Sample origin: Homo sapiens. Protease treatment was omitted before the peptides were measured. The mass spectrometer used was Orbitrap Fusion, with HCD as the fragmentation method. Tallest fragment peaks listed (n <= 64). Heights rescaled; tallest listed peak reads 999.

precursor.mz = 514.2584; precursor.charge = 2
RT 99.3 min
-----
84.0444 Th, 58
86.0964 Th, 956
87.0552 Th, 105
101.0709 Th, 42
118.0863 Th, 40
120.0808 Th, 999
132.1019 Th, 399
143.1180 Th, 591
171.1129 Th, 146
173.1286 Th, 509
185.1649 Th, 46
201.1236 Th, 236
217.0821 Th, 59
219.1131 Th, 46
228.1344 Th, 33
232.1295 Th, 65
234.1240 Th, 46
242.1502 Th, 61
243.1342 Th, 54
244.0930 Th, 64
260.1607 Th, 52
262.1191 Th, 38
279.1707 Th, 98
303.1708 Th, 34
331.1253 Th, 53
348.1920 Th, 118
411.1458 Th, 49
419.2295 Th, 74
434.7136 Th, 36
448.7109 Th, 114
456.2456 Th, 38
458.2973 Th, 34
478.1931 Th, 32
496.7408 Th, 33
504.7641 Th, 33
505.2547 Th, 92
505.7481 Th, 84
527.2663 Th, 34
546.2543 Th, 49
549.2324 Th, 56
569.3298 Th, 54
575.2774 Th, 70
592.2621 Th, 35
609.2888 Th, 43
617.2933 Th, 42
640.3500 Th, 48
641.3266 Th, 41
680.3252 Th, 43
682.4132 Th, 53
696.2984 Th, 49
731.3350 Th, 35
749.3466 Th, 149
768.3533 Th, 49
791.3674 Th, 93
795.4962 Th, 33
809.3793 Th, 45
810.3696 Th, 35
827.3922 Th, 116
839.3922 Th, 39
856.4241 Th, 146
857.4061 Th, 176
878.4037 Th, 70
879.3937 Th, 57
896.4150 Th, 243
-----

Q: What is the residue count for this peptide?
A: Residues: 9.

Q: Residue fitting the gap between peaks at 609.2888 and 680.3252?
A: Measured gap 71.0364 versus residue mass 71.0371: a match to alanine (A).

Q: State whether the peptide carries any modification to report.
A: No, none to report.

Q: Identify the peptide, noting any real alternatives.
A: SLFASENFL [0.99]

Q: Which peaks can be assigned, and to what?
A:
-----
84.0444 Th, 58 immonium E-H2O
86.0964 Th, 956 immonium L/I
87.0552 Th, 105 immonium N
101.0709 Th, 42 ?
118.0863 Th, 40 ?
120.0808 Th, 999 immonium F
132.1019 Th, 399 y1
143.1180 Th, 591 ?
171.1129 Th, 146 ?
173.1286 Th, 509 a2
185.1649 Th, 46 ?
201.1236 Th, 236 b2
217.0821 Th, 59 SE internal
219.1131 Th, 46 FA internal
228.1344 Th, 33 ?
232.1295 Th, 65 ?
234.1240 Th, 46 NF-CO internal
242.1502 Th, 61 ?
243.1342 Th, 54 ?
244.0930 Th, 64 EN internal
260.1607 Th, 52 ?
262.1191 Th, 38 NF internal
279.1707 Th, 98 y2
303.1708 Th, 34 ?
331.1253 Th, 53 SEN internal
348.1920 Th, 118 b3
411.1458 Th, 49 ?
419.2295 Th, 74 b4
434.7136 Th, 36 ?
448.7109 Th, 114 ?
456.2456 Th, 38 ?
458.2973 Th, 34 ?
478.1931 Th, 32 SENF internal
496.7408 Th, 33 ?
504.7641 Th, 33 ?
505.2547 Th, 92 prec-H2O 2+
505.7481 Th, 84 prec-NH3 2+
527.2663 Th, 34 ?
546.2543 Th, 49 ?
549.2324 Th, 56 ?
569.3298 Th, 54 ?
575.2774 Th, 70 ?
592.2621 Th, 35 y5-NH3
609.2888 Th, 43 y5
617.2933 Th, 42 b6-H2O
640.3500 Th, 48 ?
641.3266 Th, 41 ?
680.3252 Th, 43 y6
682.4132 Th, 53 ?
696.2984 Th, 49 ?
731.3350 Th, 35 b7-H2O
749.3466 Th, 149 b7
768.3533 Th, 49 ?
791.3674 Th, 93 ?
795.4962 Th, 33 ?
809.3793 Th, 45 y7-H2O
810.3696 Th, 35 y7-NH3
827.3922 Th, 116 y7
839.3922 Th, 39 ?
856.4241 Th, 146 ?
857.4061 Th, 176 ?
878.4037 Th, 70 b8-H2O
879.3937 Th, 57 b8-NH3
896.4150 Th, 243 b8
-----
Looks chimeric with: LVQDILLNV, 2+, precursor 513.81. Ions: y1 (118.0863) | y2 (232.1295) | b4 (456.2456) | y4 (458.2973) | b5 (569.3298) | b6 (682.4132) | b7 (795.4962)